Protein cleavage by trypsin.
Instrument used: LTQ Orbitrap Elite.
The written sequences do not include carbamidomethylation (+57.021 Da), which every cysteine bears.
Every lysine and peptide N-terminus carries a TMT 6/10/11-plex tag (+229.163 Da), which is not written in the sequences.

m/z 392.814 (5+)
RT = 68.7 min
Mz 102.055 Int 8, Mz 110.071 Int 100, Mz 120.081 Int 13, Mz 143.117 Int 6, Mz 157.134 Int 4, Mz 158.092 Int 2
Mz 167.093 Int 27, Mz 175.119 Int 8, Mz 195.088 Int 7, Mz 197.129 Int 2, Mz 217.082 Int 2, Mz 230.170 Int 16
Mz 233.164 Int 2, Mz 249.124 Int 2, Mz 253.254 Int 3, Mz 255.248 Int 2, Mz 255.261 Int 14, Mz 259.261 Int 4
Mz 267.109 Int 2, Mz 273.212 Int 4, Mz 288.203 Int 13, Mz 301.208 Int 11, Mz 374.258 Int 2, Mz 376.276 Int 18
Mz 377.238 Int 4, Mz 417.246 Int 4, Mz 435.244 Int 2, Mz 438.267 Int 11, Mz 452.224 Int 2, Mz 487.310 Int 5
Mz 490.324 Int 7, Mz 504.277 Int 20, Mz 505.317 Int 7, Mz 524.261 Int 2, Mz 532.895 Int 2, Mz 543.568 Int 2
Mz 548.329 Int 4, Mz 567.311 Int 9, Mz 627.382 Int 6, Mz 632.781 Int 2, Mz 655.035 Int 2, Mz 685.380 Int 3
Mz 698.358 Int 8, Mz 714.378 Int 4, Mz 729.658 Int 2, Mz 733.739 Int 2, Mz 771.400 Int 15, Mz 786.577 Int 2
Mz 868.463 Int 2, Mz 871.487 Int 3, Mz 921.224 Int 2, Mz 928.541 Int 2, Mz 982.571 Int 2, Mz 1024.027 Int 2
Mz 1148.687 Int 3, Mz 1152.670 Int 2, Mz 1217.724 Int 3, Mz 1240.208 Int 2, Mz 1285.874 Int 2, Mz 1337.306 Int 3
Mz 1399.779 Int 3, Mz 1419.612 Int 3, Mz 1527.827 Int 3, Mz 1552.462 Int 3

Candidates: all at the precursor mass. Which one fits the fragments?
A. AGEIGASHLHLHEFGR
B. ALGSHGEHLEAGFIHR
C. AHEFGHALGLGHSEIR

The peptide is AHEFGHALGLGHSEIR (C).

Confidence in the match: 99%
Fragment matches: 102.06 is imm. E | 110.07 is imm. H | 120.08 is imm. F | 158.09 is y1-NH3 | 167.09 is int GH-CO | 175.12 is y1 | 195.09 is int GH | 217.08 is int SE | 230.17 is cleaved tag | 267.11 is int HE | 273.21 is a1 | 288.20 is y2 | 301.21 is b1 | 417.25 is y3 | 438.27 is b2 | 504.28 is y4 | 567.31 is b3 | 698.36 is y6 | 714.38 is b4 | 771.40 is b5 | 868.46 is y8